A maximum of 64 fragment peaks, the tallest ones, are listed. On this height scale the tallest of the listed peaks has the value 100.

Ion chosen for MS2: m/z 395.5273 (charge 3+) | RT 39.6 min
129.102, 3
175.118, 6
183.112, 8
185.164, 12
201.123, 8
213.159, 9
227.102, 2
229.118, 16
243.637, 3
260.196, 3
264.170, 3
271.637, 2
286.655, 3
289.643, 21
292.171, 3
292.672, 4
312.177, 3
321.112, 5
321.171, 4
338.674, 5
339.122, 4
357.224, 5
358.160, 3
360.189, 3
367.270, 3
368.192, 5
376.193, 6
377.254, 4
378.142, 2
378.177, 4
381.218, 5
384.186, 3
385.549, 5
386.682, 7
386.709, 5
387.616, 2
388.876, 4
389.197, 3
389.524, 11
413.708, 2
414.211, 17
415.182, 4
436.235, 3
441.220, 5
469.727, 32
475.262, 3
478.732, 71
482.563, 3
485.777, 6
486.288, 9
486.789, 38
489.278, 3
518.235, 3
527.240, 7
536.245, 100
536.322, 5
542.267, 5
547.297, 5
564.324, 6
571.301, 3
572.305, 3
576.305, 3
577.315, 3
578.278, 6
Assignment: LDEWVTHER
Estimated confidence: 99%
Formula: C52H77N15O17
Calculated monoisotopic mass: 1183.5622 Da
Error: -1.8 ppm
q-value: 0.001
Measured neutral mass: 1183.560 Da
Assigned peaks:
- y1, 175.118
- y3, 441.220
- y4, 542.267
- y4^2, 271.637
- y5^2, 321.171
- y6^2, 414.211
- y7^2, 478.732
- y8^2, 536.245
- b2, 229.118
- b3, 358.160
- y7-H2O^2, 469.727
- y8-H2O^2, 527.240
- a2, 201.123
- prec-H2O^3, 389.524

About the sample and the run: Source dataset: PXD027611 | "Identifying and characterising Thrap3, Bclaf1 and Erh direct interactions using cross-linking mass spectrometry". The analysed material came from Mus musculus. Recorded for this sample: strain: mouse embryonic stem cells; material: nuclear extract; treatment: DSSO cross-linking; extract: anti-ARID1A immunoprecipitation, high-pH reversed-phase fractionated. Cleaved with trypsin. Spectra were recorded on Orbitrap Fusion Lumos using CID fragmentation.